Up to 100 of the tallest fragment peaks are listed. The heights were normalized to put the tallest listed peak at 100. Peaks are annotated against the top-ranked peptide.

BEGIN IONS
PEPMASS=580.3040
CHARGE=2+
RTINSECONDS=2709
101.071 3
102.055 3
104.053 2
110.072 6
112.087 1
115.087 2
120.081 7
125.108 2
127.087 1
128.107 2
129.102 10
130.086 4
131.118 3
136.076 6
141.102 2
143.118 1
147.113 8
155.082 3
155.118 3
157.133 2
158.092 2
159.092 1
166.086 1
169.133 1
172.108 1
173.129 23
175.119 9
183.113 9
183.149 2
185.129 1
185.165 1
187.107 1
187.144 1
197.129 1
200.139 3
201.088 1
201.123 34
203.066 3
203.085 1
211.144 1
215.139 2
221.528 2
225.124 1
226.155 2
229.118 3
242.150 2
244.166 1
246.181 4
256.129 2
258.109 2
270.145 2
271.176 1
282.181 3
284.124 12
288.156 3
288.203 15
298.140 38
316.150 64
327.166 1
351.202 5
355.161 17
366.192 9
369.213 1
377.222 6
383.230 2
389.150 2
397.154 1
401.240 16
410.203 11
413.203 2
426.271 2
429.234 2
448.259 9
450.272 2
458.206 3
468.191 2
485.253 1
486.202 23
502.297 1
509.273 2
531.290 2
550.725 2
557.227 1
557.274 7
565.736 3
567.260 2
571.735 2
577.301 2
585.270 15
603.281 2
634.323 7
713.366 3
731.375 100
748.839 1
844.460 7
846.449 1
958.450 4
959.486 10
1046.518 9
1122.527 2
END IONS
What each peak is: 147.113 is y1 +K, 246.181 is y2 +V, 377.222 is y3 +M, 448.259 is y4 +A, 577.301 is y5 +E, 634.323 is y6 +G, 731.375 is y7 +P, 366.192 is y7^2+, 844.460 is y8 +I, 959.486 is y9 +D, 1046.518 is y10 +S, 201.123 is b2 +LS, 316.150 is b3 +D, 429.234 is b4 +I, 129.102 is y1-H2O, 130.086 is y1-NH3, 713.366 is y7-H2O, 183.113 is b2-H2O, 298.140 is b3-H2O, 173.129 is a2, 288.156 is a3, 401.240 is a4, 127.087 is internal PG-CO, 155.082 is internal PG, 183.149 is internal IP-CO, 201.088 is internal EA, 203.066 is internal SD, 203.085 is internal AM, 211.144 is internal IP, 229.118 is internal DI, 258.109 is internal GEA, 284.124 is internal PGE, 355.161 is internal PGEA, 389.150 is internal GEAM, 413.203 is internal SDIP, 486.202 is internal PGEAM, 585.270 is internal PGEAMV, 102.055 is imm(E), 104.053 is imm(M)
Possible peptides:
1. LSDIPGEAMVK - 99%
Modified residues: none
Formula: C50H86N12O17S
Precursor mass error: -1.7 ppm
Bond coverage: 10 of 10
Taxon: Homo sapiens
Precursor neutral mass: 1158.593 Da

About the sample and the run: The origin of the sample is Homo sapiens. Conditions of this sample: material: kidney tissue; method: LC-MS/MS, Q Exactive HF. Note that fragmentation was by HCD.